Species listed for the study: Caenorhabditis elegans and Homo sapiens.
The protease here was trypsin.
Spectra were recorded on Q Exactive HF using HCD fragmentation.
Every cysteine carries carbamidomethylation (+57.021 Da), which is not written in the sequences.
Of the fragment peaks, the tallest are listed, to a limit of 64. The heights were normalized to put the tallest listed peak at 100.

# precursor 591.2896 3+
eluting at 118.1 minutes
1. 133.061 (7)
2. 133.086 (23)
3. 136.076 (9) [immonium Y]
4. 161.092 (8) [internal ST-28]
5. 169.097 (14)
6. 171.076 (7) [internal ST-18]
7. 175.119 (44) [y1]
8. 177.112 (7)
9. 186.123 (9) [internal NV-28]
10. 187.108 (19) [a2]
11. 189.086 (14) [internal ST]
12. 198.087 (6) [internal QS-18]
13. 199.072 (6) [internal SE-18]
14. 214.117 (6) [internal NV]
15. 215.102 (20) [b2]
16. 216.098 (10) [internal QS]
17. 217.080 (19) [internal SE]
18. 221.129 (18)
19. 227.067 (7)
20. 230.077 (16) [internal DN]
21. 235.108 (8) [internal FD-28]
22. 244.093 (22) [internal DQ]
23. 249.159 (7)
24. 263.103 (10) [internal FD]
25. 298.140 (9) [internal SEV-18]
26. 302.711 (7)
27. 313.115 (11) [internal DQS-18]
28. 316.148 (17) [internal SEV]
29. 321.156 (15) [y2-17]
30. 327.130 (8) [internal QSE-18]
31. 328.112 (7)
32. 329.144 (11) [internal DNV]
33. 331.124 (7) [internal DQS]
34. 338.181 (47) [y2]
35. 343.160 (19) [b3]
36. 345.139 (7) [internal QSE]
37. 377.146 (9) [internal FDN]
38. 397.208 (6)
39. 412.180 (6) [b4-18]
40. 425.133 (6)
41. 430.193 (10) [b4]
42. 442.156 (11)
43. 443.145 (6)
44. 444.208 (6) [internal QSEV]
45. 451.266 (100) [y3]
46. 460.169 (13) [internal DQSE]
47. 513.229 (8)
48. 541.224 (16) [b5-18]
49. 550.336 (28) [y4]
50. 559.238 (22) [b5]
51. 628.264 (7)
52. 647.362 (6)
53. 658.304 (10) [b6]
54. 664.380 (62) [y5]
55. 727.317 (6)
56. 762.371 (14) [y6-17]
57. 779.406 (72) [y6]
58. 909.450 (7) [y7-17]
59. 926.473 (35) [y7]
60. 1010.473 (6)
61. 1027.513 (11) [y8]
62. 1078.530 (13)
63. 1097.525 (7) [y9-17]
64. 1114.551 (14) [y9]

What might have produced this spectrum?
VDQSEVSTFDNVIYR
Certainty: almost certain

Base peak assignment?
m/z 451.266 is identified as y3, representing the last 3 residues (IYR), charge 1+.